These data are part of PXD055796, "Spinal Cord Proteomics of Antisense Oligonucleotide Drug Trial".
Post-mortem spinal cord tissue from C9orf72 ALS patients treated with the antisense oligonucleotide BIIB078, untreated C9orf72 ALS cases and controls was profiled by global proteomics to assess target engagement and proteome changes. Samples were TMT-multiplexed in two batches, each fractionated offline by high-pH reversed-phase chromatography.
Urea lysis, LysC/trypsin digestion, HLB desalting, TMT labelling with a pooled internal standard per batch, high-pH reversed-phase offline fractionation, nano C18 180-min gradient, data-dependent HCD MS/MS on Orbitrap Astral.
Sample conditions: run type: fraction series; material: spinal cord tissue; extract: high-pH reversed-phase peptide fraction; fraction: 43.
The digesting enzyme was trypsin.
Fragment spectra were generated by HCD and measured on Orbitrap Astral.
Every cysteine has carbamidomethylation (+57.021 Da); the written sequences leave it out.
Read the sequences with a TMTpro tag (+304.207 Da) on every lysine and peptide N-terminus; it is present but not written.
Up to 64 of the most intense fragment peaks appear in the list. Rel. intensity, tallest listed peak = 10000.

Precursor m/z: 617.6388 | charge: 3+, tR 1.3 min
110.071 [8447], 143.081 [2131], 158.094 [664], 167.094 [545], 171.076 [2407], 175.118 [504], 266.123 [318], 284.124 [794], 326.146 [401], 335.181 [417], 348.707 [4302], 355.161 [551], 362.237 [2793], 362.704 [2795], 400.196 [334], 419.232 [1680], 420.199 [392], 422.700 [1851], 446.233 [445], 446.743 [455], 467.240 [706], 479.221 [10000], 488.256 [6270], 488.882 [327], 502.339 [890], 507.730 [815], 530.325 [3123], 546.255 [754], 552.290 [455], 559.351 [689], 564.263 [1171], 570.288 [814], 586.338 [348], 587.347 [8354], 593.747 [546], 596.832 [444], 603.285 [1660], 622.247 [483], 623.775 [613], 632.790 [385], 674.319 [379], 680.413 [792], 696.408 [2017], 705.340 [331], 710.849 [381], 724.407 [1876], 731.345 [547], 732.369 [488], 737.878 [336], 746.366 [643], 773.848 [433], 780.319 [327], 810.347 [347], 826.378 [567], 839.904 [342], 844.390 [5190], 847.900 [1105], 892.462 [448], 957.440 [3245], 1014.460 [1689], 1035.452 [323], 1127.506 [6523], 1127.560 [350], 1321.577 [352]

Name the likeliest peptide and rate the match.
GPAGHP[Oxidation]GP[Oxidation]P[Oxidation]GADGAQGR - 90%

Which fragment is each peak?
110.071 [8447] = imm(H), 143.081 [2131] = int. P[Oxidation]G-28, 158.094 [664] = y1-17, 167.094 [545] = ?, 171.076 [2407] = int. P[Oxidation]G, 175.118 [504] = y1, 266.123 [318] = int. AGH, 284.124 [794] = int. P[Oxidation]GP[Oxidation], 326.146 [401] = ?, 335.181 [417] = ?, 348.707 [4302] = ?, 355.161 [551] = int. P[Oxidation]P[Oxidation]GA, 362.237 [2793] = b1, 362.704 [2795] = b5^2, 400.196 [334] = ?, 419.232 [1680] = b6^2, 420.199 [392] = ?, 422.700 [1851] = y9^2, 446.233 [445] = ?, 446.743 [455] = ?, 467.240 [706] = ?, 479.221 [10000] = y10^2, 488.256 [6270] = y5, 488.882 [327] = ?, 502.339 [890] = a3, 507.730 [815] = y11^2, 530.325 [3123] = b3, 546.255 [754] = ?, 552.290 [455] = ?, 559.351 [689] = a4, 564.263 [1171] = y12^2, 570.288 [814] = ?, 586.338 [348] = ?, 587.347 [8354] = b4, 593.747 [546] = ?, 596.832 [444] = ?, 603.285 [1660] = y6, 622.247 [483] = ?, 623.775 [613] = y13-18^2, 632.790 [385] = y13^2, 674.319 [379] = y7, 680.413 [792] = ?, 696.408 [2017] = a5, 705.340 [331] = ?, 710.849 [381] = b13^2, 724.407 [1876] = b5, 731.345 [547] = y8, 732.369 [488] = ?, 737.878 [336] = ?, 746.366 [643] = b14^2, 773.848 [433] = ?, 780.319 [327] = ?, 810.347 [347] = ?, 826.378 [567] = y9-18, 839.904 [342] = ?, 844.390 [5190] = y9, 847.900 [1105] = ?, 892.462 [448] = ?, 957.440 [3245] = y10, 1014.460 [1689] = y11, 1035.452 [323] = ?, 1127.506 [6523] = y12, 1127.560 [350] = ?, 1321.577 [352] = y14